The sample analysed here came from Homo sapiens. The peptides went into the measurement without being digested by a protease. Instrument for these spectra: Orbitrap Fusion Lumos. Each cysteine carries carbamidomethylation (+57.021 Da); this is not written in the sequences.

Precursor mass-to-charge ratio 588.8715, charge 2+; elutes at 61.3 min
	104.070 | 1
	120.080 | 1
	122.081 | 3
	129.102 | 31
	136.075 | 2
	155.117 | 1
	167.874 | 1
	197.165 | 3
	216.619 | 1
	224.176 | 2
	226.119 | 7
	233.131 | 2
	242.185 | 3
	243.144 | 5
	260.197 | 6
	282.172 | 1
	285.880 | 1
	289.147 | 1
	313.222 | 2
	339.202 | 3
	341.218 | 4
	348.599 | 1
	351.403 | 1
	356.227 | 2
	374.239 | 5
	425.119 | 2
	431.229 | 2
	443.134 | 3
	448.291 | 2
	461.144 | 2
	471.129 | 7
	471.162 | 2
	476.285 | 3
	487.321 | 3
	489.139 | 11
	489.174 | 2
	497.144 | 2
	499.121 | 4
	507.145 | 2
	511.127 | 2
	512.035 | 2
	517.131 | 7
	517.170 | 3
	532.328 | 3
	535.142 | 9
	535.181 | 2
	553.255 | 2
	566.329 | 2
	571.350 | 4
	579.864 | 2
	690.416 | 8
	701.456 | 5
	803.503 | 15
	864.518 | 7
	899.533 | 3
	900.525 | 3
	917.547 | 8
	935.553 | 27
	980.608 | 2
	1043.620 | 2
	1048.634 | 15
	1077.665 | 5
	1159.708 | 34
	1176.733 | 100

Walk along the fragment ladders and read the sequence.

The precursor ion at m/z 588.8715 carries charge 2+, so its neutral mass is 1175.728 Da.

Stepping through the y ions from the C-terminus, beginning from water plus a proton (19.018):
y2 260.197: +241.179 = a gap that fits K + L/I (order open)
y3 374.239: +114.042 = N
y4 487.321: +113.082 = L/I
y6 701.456: +214.135 = a gap that fits L/I + T (order open)
y7 864.518: +163.062 = Y
y8 935.553: +71.035 = A
y9 1048.634: +113.081 = L/I
Spacing between the final y ion and MH+: 128.10 = K

Stepping through the b ions from the N-terminus, beginning from a proton (1.007):
b2 242.185: +241.178 = a gap that fits K + L/I (order open)
b3 313.222: +71.037 = A
b4 476.285: +163.063 = Y
b6 690.416: +214.131 = a gap that fits L/I + T (order open)
b7 803.503: +113.087 = L/I
b8 917.547: +114.044 = N
Beyond the last b ion, up to the whole peptide (MH+, less water): 241.18 = a gap that fits K + L/I (order open)

Combined: KLAY(214.131 Da)LN(241.179 Da). These steps give only the mass of each gap. Any L could be I.

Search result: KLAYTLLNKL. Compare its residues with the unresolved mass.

TL accounts for the 214.131 gap (calc. 214.132).
KL accounts for the 241.179 gap (calc. 241.179).
Total: 1175.728 Da calculated, 1175.728 Da from the precursor.

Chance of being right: 0.99
Peak labels: 260.197 = y2, 374.239 = y3, 487.321 = y4, 701.456 = y6, 864.518 = y7, 935.553 = y8, 1048.634 = y9, 242.185 = b2, 313.222 = b3, 476.285 = b4, 690.416 = b6, 803.503 = b7, 917.547 = b8, 356.227 = y3-H2O, 224.176 = b2-H2O, 899.533 = b8-H2O, 900.525 = b8-NH3, 448.291 = a4, 579.864 = precursor-H2O(2+), 1176.733 = precursor, 341.218 = internal LLN, 136.075 = immonium Y